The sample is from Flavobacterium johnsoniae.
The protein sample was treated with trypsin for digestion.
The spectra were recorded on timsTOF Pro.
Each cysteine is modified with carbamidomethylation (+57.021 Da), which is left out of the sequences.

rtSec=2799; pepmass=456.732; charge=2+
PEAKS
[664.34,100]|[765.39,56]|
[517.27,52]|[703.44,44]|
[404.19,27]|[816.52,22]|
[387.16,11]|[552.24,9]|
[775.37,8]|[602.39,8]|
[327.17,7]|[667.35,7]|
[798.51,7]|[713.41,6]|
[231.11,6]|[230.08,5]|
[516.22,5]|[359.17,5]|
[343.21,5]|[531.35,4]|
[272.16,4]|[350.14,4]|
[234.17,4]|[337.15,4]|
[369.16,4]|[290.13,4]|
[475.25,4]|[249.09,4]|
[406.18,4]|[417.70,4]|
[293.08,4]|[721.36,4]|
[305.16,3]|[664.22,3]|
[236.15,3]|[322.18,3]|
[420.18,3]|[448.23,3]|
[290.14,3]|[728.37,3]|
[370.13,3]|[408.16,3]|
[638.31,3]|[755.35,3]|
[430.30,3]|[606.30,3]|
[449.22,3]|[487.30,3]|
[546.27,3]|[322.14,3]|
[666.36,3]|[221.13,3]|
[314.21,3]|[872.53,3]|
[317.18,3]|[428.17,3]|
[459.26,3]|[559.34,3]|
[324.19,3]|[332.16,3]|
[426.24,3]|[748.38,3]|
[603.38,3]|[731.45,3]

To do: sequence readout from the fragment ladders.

Given a precursor m/z of 456.732 and a charge of 2+, the neutral mass equals 911.449 Da.

y series from the C-terminal end, starting value H2O + H+ (19.018):
y2 290.14: +271.12 = possibly D + R (order not shown)
y3 404.19: +114.05 = N
y4 517.27: +113.08 = L/I
y5 664.34: +147.07 = F
y6 765.39: +101.05 = T
Subtract the last y ion from the whole peptide (MH+): 147.07 = F

Together the steps give FTFLN[gap 271.12], with each open stretch written as its mass. Mass does not tell L from I, so L stands for either.

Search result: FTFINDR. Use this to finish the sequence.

DR accounts for the 271.12 gap (calc. 271.128).
Its calculated mass is 911.450 Da, and the precursor gives 911.449.

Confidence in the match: high
Matched peaks: [(290.14, "y2"), (404.19, "y3"), (517.27, "y4"), (664.34, "y5"), (765.39, "y6"), (387.16, "y3-NH3"), (231.11, "b2-H2O"), (606.30, "b5-NH3"), (221.13, "a2"), (448.23, "precursor-NH3++"), (230.08, "int ND")]